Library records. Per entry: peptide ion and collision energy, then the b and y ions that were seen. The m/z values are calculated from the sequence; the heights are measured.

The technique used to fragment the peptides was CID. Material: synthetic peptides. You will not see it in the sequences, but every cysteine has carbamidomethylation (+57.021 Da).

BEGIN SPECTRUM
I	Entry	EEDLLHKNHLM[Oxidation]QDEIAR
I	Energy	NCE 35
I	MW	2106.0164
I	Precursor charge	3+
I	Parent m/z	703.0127
246.156; 27 <y2>
259.092; 17 <b2>
302.158; 8 <y5^2+>
359.240; 91 <y3>
366.188; 16 <y6^2+>
369.177; 10 <b6^2+>
374.119; 44 <b3>
433.224; 4 <b7^2+>
439.705; 39 <y7^2+>
487.203; 58 <b4>
488.283; 237 <y4>
490.246; 14 <b8^2+>
496.247; 101 <y8^2+>
558.775; 46 <b9^2+>
564.777; 193 <y9^2+>
600.288; 52 <b5>
603.310; 111 <y5>
615.317; 144 <b10^2+>
621.798; 221 <y10^2+>
685.846; 693 <y11^2+>
688.835; 136 <b11^2+>
731.368; 191 <y6>
737.346; 95 <b6>
752.864; 48 <b12^2+>
754.375; 999 <y12^2+>
810.917; 383 <y13^2+>
865.441; 94 <b7>
867.459; 138 <y14^2+>
874.899; 37 <b14^2+>
878.404; 278 <y7>
924.973; 212 <y15^2+>
931.441; 39 <b15^2+>
966.960; 25 <b16^2+>
979.484; 24 <b8>
989.494; 15 <y16^2+>
991.488; 112 <y8>
1116.543; 53 <b9>
1128.547; 26 <y9>
1229.627; 12 <b10>
1242.590; 18 <y10>
1370.685; 3 <y11>
END SPECTRUM

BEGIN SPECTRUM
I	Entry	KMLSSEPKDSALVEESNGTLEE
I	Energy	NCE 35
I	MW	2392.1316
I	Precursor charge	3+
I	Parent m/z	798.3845
260.143; 16 <b2>
277.103; 57 <y2>
338.670; 14 <b6^2+>
373.227; 20 <b3>
387.197; 4 <b7^2+>
390.187; 52 <y3>
460.259; 3 <b4>
491.235; 28 <y4>
508.758; 20 <b9^2+>
547.291; 35 <b5>
548.256; 27 <y5>
552.274; 60 <b10^2+>
587.792; 53 <b11^2+>
644.334; 319 <b12^2+>
662.299; 68 <y6>
676.333; 85 <b6>
693.869; 964 <b13^2+>
749.331; 679 <y7>
758.390; 237 <b14^2+>
822.911; 182 <b15^2+>
859.410; 52 <y16^2+>
866.427; 123 <b16^2+>
878.374; 95 <y8>
901.481; 30 <b8>
923.449; 202 <b17^2+>
923.931; 202 <y17^2+>
951.959; 85 <b18^2+>
967.447; 42 <y18^2+>
1002.483; 433 <b19^2+>
1007.416; 309 <y9>
1016.508; 83 <b9>
1059.025; 999 <b20^2+>
1067.505; 141 <y20^2+>
1103.540; 28 <b10>
1106.485; 78 <y10>
1123.547; 866 <b21^2+>
1133.026; 184 <y21^2+>
1174.577; 4 <b11>
1219.569; 61 <y11>
1290.606; 10 <y12>
END SPECTRUM

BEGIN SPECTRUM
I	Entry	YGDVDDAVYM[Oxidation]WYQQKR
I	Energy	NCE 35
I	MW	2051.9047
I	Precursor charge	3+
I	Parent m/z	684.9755
216.140; 1 <y3^2+>
221.092; 41 <b2>
280.169; 1 <y4^2+>
303.214; 3 <y2>
336.119; 165 <b3>
361.701; 3 <y5^2+>
431.272; 7 <y3>
435.187; 43 <b4>
454.741; 10 <y6^2+>
528.258; 24 <y7^2+>
550.214; 47 <b5>
559.331; 9 <y4>
609.790; 76 <y8^2+>
659.324; 105 <y9^2+>
665.241; 37 <b6>
694.843; 99 <y10^2+>
722.394; 10 <y5>
736.278; 9 <b7>
752.356; 263 <y11^2+>
809.870; 999 <y12^2+>
835.347; 20 <b8>
859.404; 449 <y13^2+>
908.474; 42 <y6>
916.917; 829 <y14^2+>
945.428; 748 <y15^2+>
998.410; 7 <b9>
1055.509; 5 <y7>
1145.446; 3 <b10>
1218.572; 4 <y8>
1317.641; 1 <y9>
1331.525; 2 <b11>
1388.678; 1 <y10>
END SPECTRUM

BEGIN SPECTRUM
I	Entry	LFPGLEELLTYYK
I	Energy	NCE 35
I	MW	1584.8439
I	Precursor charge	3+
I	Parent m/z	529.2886
155.592; 1 <y2^2+>
237.123; 1 <y3^2+>
261.160; 408 <b2>
287.647; 7 <y4^2+>
310.176; 20 <y2>
344.189; 10 <y5^2+>
358.213; 13 <b3>
400.731; 17 <y6^2+>
415.234; 22 <b4>
465.253; 31 <y7^2+>
473.239; 53 <y3>
528.318; 1 <b5>
574.287; 64 <y4>
586.316; 5 <y9^2+>
614.827; 7 <y10^2+>
657.361; 26 <b6>
663.353; 999 <y11^2+>
687.371; 94 <y5>
786.403; 51 <b7>
800.455; 10 <y6>
899.487; 25 <b8>
929.498; 12 <y7>
1012.571; 1 <b9>
1058.540; 1 <y8>
1113.619; 1 <b10>
END SPECTRUM

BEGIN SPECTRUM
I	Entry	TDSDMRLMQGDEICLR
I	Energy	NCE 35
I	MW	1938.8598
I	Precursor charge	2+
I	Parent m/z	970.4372
288.203; 5 <y2>
419.141; 4 <b4>
448.234; 14 <y3>
475.707; 2 <b8^2+>
550.181; 4 <b5>
561.258; 70 <y9^2+>
561.318; 70 <y4>
568.247; 5 <b10^2+>
625.761; 4 <b11^2+>
690.282; 273 <b12^2+>
690.360; 273 <y5>
695.850; 12 <y11^2+>
706.282; 26 <b6>
761.370; 999 <y12^2+>
805.387; 34 <y6>
818.884; 32 <y13^2+>
819.367; 32 <b7>
826.839; 15 <b14^2+>
862.400; 960 <y14^2+>
862.409; 960 <y7>
883.381; 9 <b15^2+>
919.913; 14 <y15^2+>
950.407; 21 <b8>
990.467; 27 <y8>
1078.466; 15 <b9>
1121.508; 44 <y9>
1135.487; 13 <b10>
1234.592; 65 <y10>
1250.514; 238 <b11>
1379.557; 63 <b12>
1390.693; 1 <y11>
1492.641; 28 <b13>
1636.760; 1 <y13>
1652.671; 10 <b14>
1765.755; 19 <b15>
END SPECTRUM

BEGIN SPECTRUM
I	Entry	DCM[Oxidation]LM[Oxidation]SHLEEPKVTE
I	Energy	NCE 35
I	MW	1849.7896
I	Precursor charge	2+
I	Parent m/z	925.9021
276.065; 17 <b2>
348.177; 15 <y3>
416.208; 5 <y7^2+>
423.100; 48 <b3>
454.159; 27 <b7^2+>
476.271; 50 <y4>
536.184; 35 <b4>
541.280; 6 <y9^2+>
573.324; 900 <y5>
575.222; 57 <b9^2+>
658.314; 16 <y11^2+>
683.220; 57 <b5>
688.270; 58 <b11^2+>
702.367; 179 <y6>
752.317; 135 <b12^2+>
770.252; 526 <b6>
788.373; 170 <y13^2+>
801.852; 992 <b13^2+>
831.409; 190 <y7>
852.375; 495 <b14^2+>
868.389; 623 <y14^2+>
907.311; 89 <b7>
944.494; 107 <y8>
1020.395; 194 <b8>
1081.552; 93 <y9>
1149.437; 352 <b9>
1168.584; 150 <y10>
1278.480; 999 <b10>
1315.620; 57 <y11>
1375.533; 24 <b11>
1428.704; 42 <y12>
1503.628; 31 <b12>
1575.739; 8 <y13>
1602.696; 2 <b13>
END SPECTRUM

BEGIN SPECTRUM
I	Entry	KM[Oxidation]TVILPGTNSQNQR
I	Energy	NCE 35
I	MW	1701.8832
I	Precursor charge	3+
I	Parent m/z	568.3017
175.119; 13 <y1>
189.096; 2 <b3^2+>
209.114; 3 <y3^2+>
273.143; 14 <y4^2+>
276.138; 22 <b2>
295.173; 5 <b5^2+>
303.178; 32 <y2>
316.659; 13 <y5^2+>
351.715; 65 <b6^2+>
373.681; 38 <y6^2+>
377.185; 8 <b3>
400.241; 40 <b7^2+>
417.220; 90 <y3>
424.204; 28 <y7^2+>
428.752; 17 <b8^2+>
476.254; 28 <b4>
479.276; 78 <b9^2+>
501.242; 921 <y9^2+>
536.297; 152 <b10^2+>
545.279; 132 <y4>
557.784; 185 <y10^2+>
579.813; 31 <b11^2+>
589.338; 220 <b5>
614.326; 25 <y11^2+>
632.311; 125 <y5>
643.842; 113 <b12^2+>
663.860; 15 <y12^2+>
700.864; 55 <b13^2+>
702.422; 999 <b6>
714.384; 20 <y13^2+>
746.354; 96 <y6>
764.893; 96 <b14^2+>
787.901; 34 <y14^2+>
799.475; 6 <b7>
847.402; 18 <y7>
856.496; 36 <b8>
904.423; 25 <y8>
957.544; 33 <b9>
1001.476; 43 <y9>
1071.587; 13 <b10>
1114.560; 1 <y10>
1158.619; 4 <b11>
1227.644; 1 <y11>
END SPECTRUM

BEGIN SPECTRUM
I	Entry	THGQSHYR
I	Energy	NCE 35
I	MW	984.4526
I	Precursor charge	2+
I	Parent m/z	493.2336
175.119; 73 <y1>
212.601; 7 <b4^2+>
239.114; 410 <b2>
256.117; 6 <b5^2+>
281.640; 4 <y4^2+>
296.135; 50 <b3>
338.182; 74 <y2>
345.670; 19 <y5^2+>
374.180; 43 <y6^2+>
406.178; 49 <b7^2+>
424.194; 55 <b4>
442.710; 282 <y7^2+>
475.241; 384 <y3>
511.226; 31 <b5>
562.273; 88 <y4>
648.285; 41 <b6>
690.332; 96 <y5>
747.353; 999 <y6>
811.348; 48 <b7>
884.412; 3 <y7>
END SPECTRUM

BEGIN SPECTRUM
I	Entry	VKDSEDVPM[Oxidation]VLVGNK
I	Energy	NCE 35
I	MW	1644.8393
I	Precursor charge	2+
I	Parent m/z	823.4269
261.156; 7 <y2>
318.177; 97 <y3>
343.198; 43 <b3>
387.187; 3 <b7^2+>
417.246; 103 <y4>
430.230; 8 <b4>
437.247; 3 <y8^2+>
486.781; 3 <y9^2+>
509.232; 3 <b9^2+>
530.330; 126 <y5>
544.294; 3 <y10^2+>
558.766; 9 <b10^2+>
559.272; 95 <b5>
615.308; 14 <b11^2+>
629.398; 52 <y6>
652.332; 1 <y12^2+>
664.842; 11 <b12^2+>
674.299; 308 <b6>
693.353; 14 <b13^2+>
750.374; 22 <b14^2+>
773.368; 863 <b7>
776.433; 21 <y7>
870.420; 14 <b8>
873.486; 999 <y8>
972.555; 317 <y9>
1017.456; 29 <b9>
1087.582; 185 <y10>
1116.524; 83 <b10>
1216.624; 50 <y11>
1229.608; 124 <b11>
1303.656; 121 <y12>
1328.677; 196 <b12>
1385.698; 25 <b13>
1418.683; 234 <y13>
1499.741; 20 <b14>
END SPECTRUM

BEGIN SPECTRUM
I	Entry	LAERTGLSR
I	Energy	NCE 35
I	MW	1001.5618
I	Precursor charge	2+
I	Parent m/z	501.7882
175.119; 284 <y1>
185.128; 115 <b2>
262.151; 105 <y2>
267.156; 4 <y5^2+>
286.164; 23 <b5^2+>
314.171; 47 <b3>
345.206; 999 <y6^2+>
371.216; 42 <b7^2+>
375.235; 148 <y3>
409.728; 135 <y7^2+>
414.732; 49 <b8^2+>
432.257; 323 <y4>
445.246; 181 <y8^2+>
470.272; 373 <b4>
533.304; 636 <y5>
571.320; 78 <b5>
628.341; 123 <b6>
689.405; 18 <y6>
741.425; 334 <b7>
818.448; 10 <y7>
828.457; 451 <b8>
889.485; 6 <y8>
END SPECTRUM